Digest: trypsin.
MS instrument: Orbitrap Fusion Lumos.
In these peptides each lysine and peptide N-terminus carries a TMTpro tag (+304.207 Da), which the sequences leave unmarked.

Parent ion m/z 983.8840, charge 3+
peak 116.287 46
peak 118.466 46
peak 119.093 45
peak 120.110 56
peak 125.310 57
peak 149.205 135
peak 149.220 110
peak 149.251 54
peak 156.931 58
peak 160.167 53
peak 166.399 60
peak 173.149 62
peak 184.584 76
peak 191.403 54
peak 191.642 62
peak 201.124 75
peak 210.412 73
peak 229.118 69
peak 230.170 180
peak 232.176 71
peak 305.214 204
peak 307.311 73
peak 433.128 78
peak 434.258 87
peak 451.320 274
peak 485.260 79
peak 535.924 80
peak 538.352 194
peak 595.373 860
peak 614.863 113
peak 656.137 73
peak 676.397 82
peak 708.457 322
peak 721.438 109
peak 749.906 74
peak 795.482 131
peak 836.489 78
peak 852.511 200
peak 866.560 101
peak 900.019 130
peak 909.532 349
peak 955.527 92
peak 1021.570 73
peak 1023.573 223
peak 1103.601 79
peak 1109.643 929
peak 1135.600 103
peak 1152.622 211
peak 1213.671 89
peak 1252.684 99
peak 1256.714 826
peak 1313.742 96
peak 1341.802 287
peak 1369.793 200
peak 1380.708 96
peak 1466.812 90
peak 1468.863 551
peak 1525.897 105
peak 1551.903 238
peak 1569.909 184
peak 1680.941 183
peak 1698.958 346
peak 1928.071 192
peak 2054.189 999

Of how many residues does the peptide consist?
Residue count: 20.

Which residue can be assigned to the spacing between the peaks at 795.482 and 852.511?
Spacing 57.029 -> glycine (G), residue mass 57.021.

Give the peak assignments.
201.124 = int. VT; 229.118 = int. EV; 305.214 = intact tag; 434.258 = b1; 451.320 = y1; 538.352 = y2; 595.373 = y3; 676.397 = b7-H2O^2+; 708.457 = y4; 795.482 = y5; 852.511 = y6; 866.560 = b2; 909.532 = y7; 955.527 = b12-NH3^2+; 1023.573 = y8; 1109.643 = b5; 1135.600 = y9-NH3; 1152.622 = y9; 1256.714 = b6; 1341.802 = a7; 1369.793 = b7; 1468.863 = b8; 1551.903 = b9-H2O; 1569.909 = b9; 1680.941 = b10-H2O; 1698.958 = b10

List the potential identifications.
EKGADFLVTEVENGGSLGSK
Confidence: 0.99